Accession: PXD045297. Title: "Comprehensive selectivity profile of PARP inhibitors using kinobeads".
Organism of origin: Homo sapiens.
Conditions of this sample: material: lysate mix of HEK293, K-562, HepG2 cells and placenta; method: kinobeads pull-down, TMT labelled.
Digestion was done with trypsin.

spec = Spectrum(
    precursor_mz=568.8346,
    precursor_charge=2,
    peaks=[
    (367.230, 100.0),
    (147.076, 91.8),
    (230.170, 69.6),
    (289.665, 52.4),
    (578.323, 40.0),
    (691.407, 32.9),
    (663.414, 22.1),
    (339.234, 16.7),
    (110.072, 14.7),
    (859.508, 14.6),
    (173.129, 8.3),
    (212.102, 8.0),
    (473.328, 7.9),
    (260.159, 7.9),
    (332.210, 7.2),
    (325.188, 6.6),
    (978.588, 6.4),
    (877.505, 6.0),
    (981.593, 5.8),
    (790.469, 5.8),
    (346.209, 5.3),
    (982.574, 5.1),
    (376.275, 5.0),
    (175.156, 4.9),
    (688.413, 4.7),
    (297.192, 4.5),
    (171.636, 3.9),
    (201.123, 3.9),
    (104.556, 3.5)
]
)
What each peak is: 147.076 = y1 +Q | 260.159 = y2 +L | 367.230 = b1 +[+229.1629]-H | 578.323 = b3 +PN | 691.407 = b4 +I | 346.209 = b4++ | 790.469 = b5 +V | 877.505 = b6 +S | 859.508 = b6-H2O | 339.234 = a1 | 663.414 = a4 | 173.129 = internal-SL-CO | 201.123 = internal-SL | 212.102 = internal-PN | 325.188 = internal-PNI | 110.072 = immonium H | 230.170 = intact tag
Best candidate: [+229.1629]-HPNIVSLQ [near certain]
Molecular formula: C48[13C]4H86N13[15N]O14
Theoretical neutral mass: 1135.6552 Da
Matched intensity: 80%
Bond coverage: 6 of 7
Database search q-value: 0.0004
Protein's organism: Homo sapiens
Precursor neutral mass: 1135.655 Da
Termini: one end was not made by the enzyme
Order not shown by the fragments: P2-N3